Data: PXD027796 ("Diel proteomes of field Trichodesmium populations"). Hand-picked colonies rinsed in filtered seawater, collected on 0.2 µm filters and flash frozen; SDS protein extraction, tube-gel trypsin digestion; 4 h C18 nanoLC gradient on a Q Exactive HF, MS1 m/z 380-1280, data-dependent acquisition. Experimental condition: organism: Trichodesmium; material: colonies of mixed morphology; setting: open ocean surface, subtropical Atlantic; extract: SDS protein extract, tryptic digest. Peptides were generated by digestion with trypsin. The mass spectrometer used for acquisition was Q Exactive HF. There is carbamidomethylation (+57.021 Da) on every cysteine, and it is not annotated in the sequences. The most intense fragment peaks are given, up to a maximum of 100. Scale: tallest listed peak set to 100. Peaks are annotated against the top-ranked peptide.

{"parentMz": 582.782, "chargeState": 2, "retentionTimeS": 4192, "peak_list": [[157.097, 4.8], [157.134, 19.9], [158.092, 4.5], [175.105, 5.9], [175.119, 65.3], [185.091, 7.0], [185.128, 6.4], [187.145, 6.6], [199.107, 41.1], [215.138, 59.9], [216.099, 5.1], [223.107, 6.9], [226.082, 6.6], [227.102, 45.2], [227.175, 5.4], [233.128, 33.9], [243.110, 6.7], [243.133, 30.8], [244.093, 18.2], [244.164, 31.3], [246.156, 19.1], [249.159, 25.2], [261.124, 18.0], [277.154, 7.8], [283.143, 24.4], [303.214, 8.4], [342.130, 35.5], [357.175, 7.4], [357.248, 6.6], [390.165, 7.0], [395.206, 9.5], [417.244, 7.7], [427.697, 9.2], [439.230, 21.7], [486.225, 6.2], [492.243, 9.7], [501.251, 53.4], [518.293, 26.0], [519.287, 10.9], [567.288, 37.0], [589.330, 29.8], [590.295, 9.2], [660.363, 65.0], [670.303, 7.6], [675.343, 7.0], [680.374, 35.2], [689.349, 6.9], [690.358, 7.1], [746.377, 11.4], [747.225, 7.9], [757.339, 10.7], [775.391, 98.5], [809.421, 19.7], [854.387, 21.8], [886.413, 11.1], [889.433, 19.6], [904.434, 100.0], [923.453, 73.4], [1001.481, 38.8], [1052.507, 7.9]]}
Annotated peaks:
ion	m/z
y8	904.434
y7	775.391
y1	175.119
y6	660.363
int TL	215.138
y9++	501.251
int PE	227.102
int PE-CO	199.107
y9	1001.481
int PED	342.130
a2	233.128
int LE	243.133
y5	589.330
y4	518.293
b2	261.124
y9-H2O++	492.243
y3	417.244
b3	390.165
b2-H2O	243.110
int TL-CO	187.145
y1-NH3	158.092
Proposed sequence: YPEDAATLER
Chance of being right: 99%
Runners-up: n/a
Intensity explained: 58%; Bonds covered: 8 of 9; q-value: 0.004; Precursor neutral mass: 1163.549 Da